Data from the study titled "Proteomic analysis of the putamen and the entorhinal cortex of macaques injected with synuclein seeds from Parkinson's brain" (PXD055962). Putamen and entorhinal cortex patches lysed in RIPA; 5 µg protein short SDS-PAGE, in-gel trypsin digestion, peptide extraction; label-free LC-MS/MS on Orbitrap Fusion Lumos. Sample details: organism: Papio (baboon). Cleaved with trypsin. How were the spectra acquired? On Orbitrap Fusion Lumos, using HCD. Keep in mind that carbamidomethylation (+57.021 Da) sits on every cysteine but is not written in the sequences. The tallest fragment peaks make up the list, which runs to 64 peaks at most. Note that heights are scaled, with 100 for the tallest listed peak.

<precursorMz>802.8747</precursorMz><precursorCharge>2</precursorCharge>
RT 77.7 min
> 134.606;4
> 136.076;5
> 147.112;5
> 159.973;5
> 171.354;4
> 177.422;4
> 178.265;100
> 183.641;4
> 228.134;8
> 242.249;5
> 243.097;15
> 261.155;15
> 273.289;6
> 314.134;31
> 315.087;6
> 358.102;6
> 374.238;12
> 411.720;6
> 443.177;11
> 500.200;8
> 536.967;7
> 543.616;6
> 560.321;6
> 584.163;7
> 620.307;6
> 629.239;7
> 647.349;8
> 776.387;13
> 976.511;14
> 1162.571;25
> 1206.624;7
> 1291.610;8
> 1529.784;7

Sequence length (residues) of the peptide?
Number of residues: 14.

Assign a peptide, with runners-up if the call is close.
1) [Acetyl]-AEAEGESLESWLNK (0.99)

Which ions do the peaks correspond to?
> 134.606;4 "?"
> 136.076;5 "?"
> 147.112;5 "y1"
> 159.973;5 "?"
> 171.354;4 "?"
> 177.422;4 "?"
> 178.265;100 "?"
> 183.641;4 "?"
> 228.134;8 "int(LN)"
> 242.249;5 "?"
> 243.097;15 "b2"
> 261.155;15 "y2"
> 273.289;6 "?"
> 314.134;31 "b3"
> 315.087;6 "?"
> 358.102;6 "?"
> 374.238;12 "y3"
> 411.720;6 "?"
> 443.177;11 "b4"
> 500.200;8 "b5"
> 536.967;7 "?"
> 543.616;6 "?"
> 560.321;6 "y4"
> 584.163;7 "?"
> 620.307;6 "?"
> 629.239;7 "b6"
> 647.349;8 "y5"
> 776.387;13 "y6"
> 976.511;14 "y8"
> 1162.571;25 "y10"
> 1206.624;7 "?"
> 1291.610;8 "y11"
> 1529.784;7 "?"

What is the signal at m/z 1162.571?
The signal at m/z 1162.571 is annotated y10: the last 10 residues (GESLESWLNK), charge 1+.

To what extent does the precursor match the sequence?
Error -1.1 ppm vs. calculated m/z 802.8756.

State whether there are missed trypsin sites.
No missed cleavages.